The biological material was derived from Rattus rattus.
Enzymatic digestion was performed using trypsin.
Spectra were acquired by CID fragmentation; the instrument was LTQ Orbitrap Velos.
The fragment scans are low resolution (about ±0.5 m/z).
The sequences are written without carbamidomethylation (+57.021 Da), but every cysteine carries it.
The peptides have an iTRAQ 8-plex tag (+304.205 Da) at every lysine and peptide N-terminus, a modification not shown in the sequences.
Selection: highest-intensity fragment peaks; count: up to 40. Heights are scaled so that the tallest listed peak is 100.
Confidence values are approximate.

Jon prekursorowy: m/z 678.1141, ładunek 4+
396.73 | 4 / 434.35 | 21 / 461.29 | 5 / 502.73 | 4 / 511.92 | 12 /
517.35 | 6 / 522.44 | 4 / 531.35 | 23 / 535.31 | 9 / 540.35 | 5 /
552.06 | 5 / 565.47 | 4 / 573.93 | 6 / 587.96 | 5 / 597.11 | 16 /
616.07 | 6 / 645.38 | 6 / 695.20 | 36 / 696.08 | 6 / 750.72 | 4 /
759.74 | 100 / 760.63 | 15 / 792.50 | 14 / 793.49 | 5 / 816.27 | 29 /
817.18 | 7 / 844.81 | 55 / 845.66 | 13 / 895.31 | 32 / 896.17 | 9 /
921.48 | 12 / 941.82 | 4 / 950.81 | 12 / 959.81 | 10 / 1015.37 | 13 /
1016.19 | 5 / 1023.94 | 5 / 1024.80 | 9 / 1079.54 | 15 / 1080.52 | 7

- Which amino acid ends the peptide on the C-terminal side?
  Arginine (R)

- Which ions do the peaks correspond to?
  {"552.06": "y9++", "616.07": "y10++ +Q", "695.20": "y12++ +AS", "816.27": "y14++ +IE", "844.81": "y15++ +G", "895.31": "y16++ +T", "959.81": "y17++ +E", "434.35": "b1 +E", "792.50": "b4 +TQE", "921.48": "b5 +E", "511.92": "b6++ +T", "1079.54": "b7 +G", "645.38": "b3-H2O", "535.31": "y4 or b2", "597.11": "y16+++ or b8++", "759.74": "y13++ or y20+++", "793.49": "b4 13C", "1080.52": "b7 13C"}

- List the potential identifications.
  - ETQEETGIEASQLIVLEGFRR	confident, 99%

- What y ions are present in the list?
  y9, y10, y12, y14, y15, y16 and y17.

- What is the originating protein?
  Bis(5'-nucleosyl)-tetraphosphatase [asymmetrical] (Nudt2, Q6PEC0, Rattus norvegicus), residues 58 to 78.